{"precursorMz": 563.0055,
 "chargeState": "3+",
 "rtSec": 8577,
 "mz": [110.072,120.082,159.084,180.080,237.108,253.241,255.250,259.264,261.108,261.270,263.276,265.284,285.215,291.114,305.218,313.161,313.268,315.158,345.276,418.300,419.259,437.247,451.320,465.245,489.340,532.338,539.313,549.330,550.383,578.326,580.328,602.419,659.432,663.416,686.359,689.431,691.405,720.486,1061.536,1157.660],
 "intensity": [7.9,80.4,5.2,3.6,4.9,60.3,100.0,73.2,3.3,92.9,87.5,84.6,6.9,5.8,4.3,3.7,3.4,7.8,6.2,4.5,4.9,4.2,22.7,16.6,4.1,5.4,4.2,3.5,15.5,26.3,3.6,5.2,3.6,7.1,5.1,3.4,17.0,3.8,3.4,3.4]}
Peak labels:
m/z 120.082: imm F
m/z 437.247: a1
m/z 451.320: y1
m/z 465.245: b1
m/z 550.383: y2
m/z 578.326: b2
m/z 663.416: a3
m/z 691.405: b3
m/z 720.486: y4
Matches:
- [+304.2071]-C[+57.0215]LIFEGLVK[+304.2071], probability 99%
Elemental formula: C66[13C]14H133N13[15N]4O19S
Precursor error: -5.3 ppm
Explained intensity: 24%
Cleavages seen: 6 of 8
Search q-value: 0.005
Precursor neutral mass: 1685.995 Da

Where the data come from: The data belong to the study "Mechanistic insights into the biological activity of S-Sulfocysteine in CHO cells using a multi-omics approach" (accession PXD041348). Species of origin: Cricetulus griseus. Conditions of this sample: run type: fraction series; strain: CHO-K1 GS; material: cells; extract: tryptic peptides, high pH reversed-phase fraction; fraction: fraction 4. Digestion enzyme: trypsin. Instrument | timsTOF Pro.